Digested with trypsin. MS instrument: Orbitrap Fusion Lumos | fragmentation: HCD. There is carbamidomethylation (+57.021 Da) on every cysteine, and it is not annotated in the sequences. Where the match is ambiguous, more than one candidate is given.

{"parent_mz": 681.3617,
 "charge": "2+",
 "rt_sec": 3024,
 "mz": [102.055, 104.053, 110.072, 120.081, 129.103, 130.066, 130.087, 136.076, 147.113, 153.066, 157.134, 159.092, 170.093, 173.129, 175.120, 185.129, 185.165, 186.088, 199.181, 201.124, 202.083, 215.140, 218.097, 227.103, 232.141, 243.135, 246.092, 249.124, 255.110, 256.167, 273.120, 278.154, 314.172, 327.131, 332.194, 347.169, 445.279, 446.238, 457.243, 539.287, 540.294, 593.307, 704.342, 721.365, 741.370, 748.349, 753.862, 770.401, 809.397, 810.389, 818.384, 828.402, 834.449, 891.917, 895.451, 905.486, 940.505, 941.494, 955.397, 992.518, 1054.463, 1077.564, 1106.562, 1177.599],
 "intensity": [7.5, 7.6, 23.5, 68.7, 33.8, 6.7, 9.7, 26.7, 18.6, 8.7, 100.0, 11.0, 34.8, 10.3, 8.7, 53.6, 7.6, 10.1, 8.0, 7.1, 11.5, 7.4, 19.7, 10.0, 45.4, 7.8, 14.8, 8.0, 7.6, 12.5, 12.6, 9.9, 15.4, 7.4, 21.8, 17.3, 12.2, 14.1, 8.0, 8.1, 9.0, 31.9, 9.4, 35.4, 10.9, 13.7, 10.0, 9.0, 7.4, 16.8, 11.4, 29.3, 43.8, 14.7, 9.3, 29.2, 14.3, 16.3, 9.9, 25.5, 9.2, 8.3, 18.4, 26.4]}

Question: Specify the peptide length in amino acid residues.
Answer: Number of residues: 13.

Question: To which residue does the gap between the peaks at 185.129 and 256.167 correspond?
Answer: With a residue mass of 71.037, alanine (A) matches the gap of 71.038.

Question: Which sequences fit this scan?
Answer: AIANSALQFVDGR
Probability correct: 0.99

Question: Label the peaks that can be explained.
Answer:
imm(F) 120.081
a(2) 157.134
y(1) 175.120
b(2) 185.129
int(AN) 186.088
int(NS) 202.083
y(2) 232.141
int(ANS-H2O) 255.110
b(3) 256.167
int(ANS) 273.120
y(3) 347.169
y(4) 446.238
b(5) 457.243
y(5) 593.307
y(6)-NH3 704.342
y(6) 721.365
y(7) 834.449
y(8) 905.486
y(9) 992.518
y(10) 1106.562
y(11) 1177.599

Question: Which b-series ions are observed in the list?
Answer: b2, b3 and b5.

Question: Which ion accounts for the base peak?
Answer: Identity of m/z 157.134: a(2) - the first 2 residues (AI), charge 1+, minus CO.

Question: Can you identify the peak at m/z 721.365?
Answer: The peak at m/z 721.365 is assigned to y(6), which represents the last 6 residues (QFVDGR), charge 1+.